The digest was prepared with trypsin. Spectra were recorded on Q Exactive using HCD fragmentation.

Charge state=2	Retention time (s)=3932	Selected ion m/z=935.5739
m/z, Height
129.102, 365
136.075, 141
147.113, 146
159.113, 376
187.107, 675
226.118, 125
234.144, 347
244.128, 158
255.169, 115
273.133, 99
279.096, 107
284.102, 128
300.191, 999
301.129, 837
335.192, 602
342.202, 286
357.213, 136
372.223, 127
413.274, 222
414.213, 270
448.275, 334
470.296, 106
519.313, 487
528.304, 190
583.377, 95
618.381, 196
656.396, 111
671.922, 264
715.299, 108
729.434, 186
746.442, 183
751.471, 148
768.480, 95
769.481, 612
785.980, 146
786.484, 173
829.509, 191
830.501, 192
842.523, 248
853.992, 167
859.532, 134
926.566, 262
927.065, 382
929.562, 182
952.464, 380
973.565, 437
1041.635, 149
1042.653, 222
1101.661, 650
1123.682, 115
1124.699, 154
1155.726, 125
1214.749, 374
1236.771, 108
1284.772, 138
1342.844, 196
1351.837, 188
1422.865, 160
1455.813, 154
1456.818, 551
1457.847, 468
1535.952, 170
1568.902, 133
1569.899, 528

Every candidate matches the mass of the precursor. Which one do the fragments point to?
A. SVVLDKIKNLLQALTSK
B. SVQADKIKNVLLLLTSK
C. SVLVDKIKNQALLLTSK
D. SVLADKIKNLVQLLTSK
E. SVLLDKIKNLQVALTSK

E, which is SVLLDKIKNLQVALTSK.

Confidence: confident
Fragment ions: 129.102 -> y1-18, 147.113 -> y1, 159.113 -> a2, 187.107 -> b2, 234.144 -> y2, 244.128 -> int DK, 300.191 -> b3, 335.192 -> y3, 342.202 -> int LLD, 357.213 -> int LDK, 413.274 -> b4, 448.275 -> y4, 470.296 -> int LLDK, 519.313 -> y5, 528.304 -> b5, 618.381 -> y6, 656.396 -> b6, 671.922 -> y12(2+), 729.434 -> y13(2+), 746.442 -> y7, 751.471 -> b7-18, 768.480 -> b14(2+), 769.481 -> b7, 785.980 -> y14(2+), 786.484 -> y14(2+) 13C, 842.523 -> y15(2+), 859.532 -> y8, 926.566 -> precursor-18(2+), 927.065 -> precursor-17(2+), 973.565 -> y9, 1101.661 -> y10, 1124.699 -> b10, 1214.749 -> y11, 1342.844 -> y12, 1351.837 -> b12, 1422.865 -> b13, 1535.952 -> b14